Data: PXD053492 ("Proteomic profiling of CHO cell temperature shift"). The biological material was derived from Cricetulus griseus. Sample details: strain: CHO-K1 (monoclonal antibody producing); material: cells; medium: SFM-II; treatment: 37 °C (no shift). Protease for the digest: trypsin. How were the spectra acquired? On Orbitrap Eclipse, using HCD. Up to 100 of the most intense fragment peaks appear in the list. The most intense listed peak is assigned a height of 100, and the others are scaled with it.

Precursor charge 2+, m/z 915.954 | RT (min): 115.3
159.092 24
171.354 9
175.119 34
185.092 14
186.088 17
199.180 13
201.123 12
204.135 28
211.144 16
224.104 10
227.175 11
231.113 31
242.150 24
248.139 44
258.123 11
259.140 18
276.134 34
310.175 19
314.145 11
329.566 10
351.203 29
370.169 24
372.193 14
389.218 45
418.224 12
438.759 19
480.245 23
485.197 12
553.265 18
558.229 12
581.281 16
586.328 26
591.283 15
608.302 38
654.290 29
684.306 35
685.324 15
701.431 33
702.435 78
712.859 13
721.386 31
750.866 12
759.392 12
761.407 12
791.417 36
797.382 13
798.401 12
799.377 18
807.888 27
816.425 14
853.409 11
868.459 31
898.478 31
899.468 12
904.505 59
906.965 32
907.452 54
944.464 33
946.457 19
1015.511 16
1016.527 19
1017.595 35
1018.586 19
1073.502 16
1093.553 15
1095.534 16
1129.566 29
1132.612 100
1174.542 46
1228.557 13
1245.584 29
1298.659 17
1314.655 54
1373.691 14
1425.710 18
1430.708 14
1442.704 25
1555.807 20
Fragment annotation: 204.135 y2 +GK, 351.203 y3 +F, 480.245 y4 +E, 608.302 y5 +Q, 721.386 y6 +L, 868.459 y7 +F, 1015.511 y8 +F, 1129.566 y9 +N, 1314.655 y11 +GQ, 1442.704 y12 +Q, 1555.807 y13 +L, 276.134 b2 +QF, 389.218 b3 +L, 591.283 y5-NH3, 712.859 y12-H2O^2, 258.123 b2-H2O, 372.193 b3-NH3, 685.324 b6-NH3, 799.377 b7-NH3, 248.139 a2, 906.965 prec-H2O^2, 907.452 prec-NH3^2, 314.145 int QGQ
What it could be:
1. QFLQGQNFFLQEFGK - fairly confident, 90%
Matched intensity: 34% | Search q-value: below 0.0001